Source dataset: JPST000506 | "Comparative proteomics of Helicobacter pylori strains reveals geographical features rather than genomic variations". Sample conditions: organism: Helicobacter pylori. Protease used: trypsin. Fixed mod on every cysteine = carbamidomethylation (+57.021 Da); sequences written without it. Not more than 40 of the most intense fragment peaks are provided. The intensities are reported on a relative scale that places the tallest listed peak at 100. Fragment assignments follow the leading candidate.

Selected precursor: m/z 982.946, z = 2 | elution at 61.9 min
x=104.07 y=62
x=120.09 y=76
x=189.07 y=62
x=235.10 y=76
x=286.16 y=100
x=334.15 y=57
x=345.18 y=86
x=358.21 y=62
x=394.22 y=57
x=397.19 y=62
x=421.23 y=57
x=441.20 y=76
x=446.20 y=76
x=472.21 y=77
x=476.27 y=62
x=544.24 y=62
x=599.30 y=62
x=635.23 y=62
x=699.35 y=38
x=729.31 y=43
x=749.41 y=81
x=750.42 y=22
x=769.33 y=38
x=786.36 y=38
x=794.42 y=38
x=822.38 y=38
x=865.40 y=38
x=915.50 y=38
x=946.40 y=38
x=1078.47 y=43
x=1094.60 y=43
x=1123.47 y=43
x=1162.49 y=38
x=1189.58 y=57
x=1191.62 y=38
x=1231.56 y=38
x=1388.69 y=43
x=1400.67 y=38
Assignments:
769.33 y6-NH3
786.36 y6
946.40 y7
1231.56 y9
Proposed peptide: MGLFEGVWVCSFEEFK (60%)